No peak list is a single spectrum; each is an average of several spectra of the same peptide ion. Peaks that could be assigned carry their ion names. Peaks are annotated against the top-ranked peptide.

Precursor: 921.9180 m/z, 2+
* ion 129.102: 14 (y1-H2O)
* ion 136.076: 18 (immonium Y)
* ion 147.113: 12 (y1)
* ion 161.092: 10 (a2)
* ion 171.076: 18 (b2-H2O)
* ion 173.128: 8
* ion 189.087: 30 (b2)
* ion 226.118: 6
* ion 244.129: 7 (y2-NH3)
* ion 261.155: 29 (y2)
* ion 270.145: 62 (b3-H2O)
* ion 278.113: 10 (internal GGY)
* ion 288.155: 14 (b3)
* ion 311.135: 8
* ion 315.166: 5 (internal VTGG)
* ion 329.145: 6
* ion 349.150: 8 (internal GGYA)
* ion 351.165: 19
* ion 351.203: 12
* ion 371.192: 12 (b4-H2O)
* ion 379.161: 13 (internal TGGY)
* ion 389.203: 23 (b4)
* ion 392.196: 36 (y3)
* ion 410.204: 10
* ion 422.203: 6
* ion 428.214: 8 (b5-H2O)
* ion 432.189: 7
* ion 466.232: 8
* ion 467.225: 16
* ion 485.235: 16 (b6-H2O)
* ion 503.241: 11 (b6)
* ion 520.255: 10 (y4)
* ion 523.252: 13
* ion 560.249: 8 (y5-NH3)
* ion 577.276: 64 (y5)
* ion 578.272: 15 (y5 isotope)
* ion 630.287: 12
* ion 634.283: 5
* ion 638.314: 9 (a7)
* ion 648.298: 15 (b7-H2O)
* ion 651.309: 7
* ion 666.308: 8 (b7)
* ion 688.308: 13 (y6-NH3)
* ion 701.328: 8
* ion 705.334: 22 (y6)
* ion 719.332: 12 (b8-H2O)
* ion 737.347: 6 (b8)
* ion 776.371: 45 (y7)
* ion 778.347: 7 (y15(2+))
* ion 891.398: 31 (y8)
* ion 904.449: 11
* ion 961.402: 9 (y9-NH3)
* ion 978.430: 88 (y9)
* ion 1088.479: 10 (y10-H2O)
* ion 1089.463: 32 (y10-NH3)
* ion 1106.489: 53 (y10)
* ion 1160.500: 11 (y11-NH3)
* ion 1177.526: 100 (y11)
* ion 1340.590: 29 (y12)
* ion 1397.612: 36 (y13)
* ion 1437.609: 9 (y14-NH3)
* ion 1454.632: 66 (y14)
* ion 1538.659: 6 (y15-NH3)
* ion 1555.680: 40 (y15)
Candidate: STVTGGYAQSDAQGQMNK
Chance of being right: 99%
Modified residues: none | Protein's organism: Escherichia coli

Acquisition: The sample under study is from Escherichia coli. The fragments were produced by HCD.